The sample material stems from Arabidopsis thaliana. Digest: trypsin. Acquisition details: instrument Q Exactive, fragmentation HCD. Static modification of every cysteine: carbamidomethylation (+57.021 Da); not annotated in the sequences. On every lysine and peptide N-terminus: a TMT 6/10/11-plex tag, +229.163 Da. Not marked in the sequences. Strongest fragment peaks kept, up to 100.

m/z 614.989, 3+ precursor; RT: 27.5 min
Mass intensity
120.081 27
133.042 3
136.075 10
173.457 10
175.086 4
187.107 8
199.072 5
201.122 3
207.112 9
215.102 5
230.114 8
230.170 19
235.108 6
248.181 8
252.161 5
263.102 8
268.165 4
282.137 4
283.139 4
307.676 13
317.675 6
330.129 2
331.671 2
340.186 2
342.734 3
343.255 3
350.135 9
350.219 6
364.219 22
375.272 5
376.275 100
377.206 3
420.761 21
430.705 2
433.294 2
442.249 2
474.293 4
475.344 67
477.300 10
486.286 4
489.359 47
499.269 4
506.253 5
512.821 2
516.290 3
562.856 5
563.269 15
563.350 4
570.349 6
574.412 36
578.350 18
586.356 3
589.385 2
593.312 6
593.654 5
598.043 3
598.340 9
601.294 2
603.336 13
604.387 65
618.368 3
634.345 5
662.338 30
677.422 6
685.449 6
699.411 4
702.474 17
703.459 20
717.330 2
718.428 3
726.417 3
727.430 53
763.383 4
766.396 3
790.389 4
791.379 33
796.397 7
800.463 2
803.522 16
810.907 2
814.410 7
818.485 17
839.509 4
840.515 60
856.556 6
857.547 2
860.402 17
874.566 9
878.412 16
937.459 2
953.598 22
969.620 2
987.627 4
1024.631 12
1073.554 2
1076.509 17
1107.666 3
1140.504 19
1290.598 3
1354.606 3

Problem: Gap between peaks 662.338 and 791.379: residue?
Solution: Taking the difference yields 129.041, in agreement with glutamate (E), residue mass 129.043.

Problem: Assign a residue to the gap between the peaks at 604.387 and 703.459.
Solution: A difference of 99.072 is observed; it matches valine (V), residue mass 99.068.

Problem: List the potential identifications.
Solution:
1. M(+15.99)EGVESFDVDIK: very high

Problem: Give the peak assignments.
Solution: 376.275 is y1 | 604.387 is y3 | 489.359 is y2 | 791.379 is b5 | 662.338 is b4 | 120.081 is immonium F | 703.459 is y4 | 230.170 is intact tag | 1140.504 is b8 | 1076.509 is b8-CH4SO | 818.485 is y5 | 860.402 is b6-H2O | 878.412 is b6 | 563.269 is b3 | 598.340 is b4-CH4SO | 350.135 is int SFD | 814.410 is b6-CH4SO | 685.449 is y4-H2O | 506.253 is b2 | 593.654 is precursor-CH4SO^3 | 634.345 is a4 | 499.269 is b3-CH4SO | 763.383 is a5 | 377.206 is b1 | 1290.598 is b10-CH4SO | 1354.606 is b10 | 330.129 is int DVD | 800.463 is y5-H2O | 442.249 is b2-CH4SO

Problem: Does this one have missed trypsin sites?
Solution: No site was missed.

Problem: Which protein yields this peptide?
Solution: Copper transport protein ATX1 (ATX1, Q94BT9), residues 27 to 38 (shared; other genes: 2).